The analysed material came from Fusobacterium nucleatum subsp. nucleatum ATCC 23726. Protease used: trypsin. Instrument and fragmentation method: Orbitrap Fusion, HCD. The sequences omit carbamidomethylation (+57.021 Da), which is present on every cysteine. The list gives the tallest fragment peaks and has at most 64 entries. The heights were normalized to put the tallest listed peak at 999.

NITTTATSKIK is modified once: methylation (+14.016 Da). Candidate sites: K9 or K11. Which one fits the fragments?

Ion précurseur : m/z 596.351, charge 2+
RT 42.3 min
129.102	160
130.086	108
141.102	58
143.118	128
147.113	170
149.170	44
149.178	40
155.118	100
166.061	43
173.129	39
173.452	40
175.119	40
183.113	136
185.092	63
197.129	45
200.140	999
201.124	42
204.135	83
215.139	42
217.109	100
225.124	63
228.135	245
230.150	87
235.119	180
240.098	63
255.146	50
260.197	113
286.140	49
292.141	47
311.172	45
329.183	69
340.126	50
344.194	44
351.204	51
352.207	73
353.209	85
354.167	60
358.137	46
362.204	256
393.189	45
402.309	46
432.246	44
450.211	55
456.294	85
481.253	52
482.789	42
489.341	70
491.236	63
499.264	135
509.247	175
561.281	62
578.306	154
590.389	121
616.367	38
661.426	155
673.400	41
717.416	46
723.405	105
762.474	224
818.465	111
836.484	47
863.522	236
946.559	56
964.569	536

The location is K9: NITTTATSK[+14.0157]IK. Judged by y1 at 147.113 and y2 at 260.197, the fit is to K9 and not to K11.

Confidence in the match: strong, 90%
Annotation:
mz,ion
129.102,y1-H2O
130.086,y1-NH3
147.113,y1
197.129,int. IT-H2O
200.140,a2
215.139,int. IT
228.135,b2
230.150,int. SK[+14.0157]
260.197,y2
311.172,b3-H2O
329.183,b3
402.309,y3
482.789,y9++
489.341,y4
590.389,y5
661.426,y6
762.474,y7
863.522,y8
946.559,y9-H2O
964.569,y9